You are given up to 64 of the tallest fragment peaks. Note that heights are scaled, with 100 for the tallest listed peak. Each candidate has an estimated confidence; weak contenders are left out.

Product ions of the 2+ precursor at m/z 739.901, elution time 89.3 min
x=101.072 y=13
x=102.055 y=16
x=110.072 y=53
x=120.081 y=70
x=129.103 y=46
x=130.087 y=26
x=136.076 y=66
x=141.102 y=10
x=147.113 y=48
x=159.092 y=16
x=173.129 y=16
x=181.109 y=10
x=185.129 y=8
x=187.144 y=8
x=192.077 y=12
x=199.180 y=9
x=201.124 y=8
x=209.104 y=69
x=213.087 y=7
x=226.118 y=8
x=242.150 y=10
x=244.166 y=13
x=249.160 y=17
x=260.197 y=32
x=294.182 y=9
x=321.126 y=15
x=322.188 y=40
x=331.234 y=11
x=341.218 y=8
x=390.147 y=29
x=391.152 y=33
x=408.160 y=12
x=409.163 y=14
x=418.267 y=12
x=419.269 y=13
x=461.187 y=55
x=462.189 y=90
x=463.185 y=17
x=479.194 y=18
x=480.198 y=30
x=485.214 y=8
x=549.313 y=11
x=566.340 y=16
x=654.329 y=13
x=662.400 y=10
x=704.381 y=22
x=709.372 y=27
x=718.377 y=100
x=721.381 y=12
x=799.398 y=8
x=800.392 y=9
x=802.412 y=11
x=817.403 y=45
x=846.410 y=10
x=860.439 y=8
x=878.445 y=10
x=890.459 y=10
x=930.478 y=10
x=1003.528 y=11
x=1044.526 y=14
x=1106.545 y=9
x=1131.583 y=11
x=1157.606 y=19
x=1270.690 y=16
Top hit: AHLLNIPSWNWK, probability 99%
Modifications: none
Theoretical neutral mass: 1477.7830 Da
Bonds covered: 7 of 11
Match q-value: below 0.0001
From protein: Calcium-activated potassium channel subunit alpha-1 (Kcnma1, Q08460)
Measured neutral mass: 1477.787 Da
Order not fixed by the main ion series: P7-W11
Marked peaks: 209.104 -> b2+, 110.072 -> imm. H, 147.113 -> y1+, 129.103 -> y1-H2O+, 817.403 -> y6+, 322.188 -> b3+, 130.087 -> y1-NH3+, 704.381 -> y11++, 1157.606 -> y9+, 1270.690 -> y10+, 159.092 -> imm. W, 1044.526 -> y8+, 549.313 -> b5+, 662.400 -> b6+, 930.478 -> y7+, 181.109 -> a2+, 341.218 -> internal-LLN, 485.214 -> internal-PSWN

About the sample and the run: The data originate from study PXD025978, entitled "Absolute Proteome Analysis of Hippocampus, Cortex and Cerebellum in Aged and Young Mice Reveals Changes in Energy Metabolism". In terms of species, the sample is from Mus musculus. Sample details: strain: C57BL/10J; extract: SDS lysate, MED FASP LysC and trypsin digest. Digestion of the proteins employed trypsin. Measured on Q Exactive HF (HCD).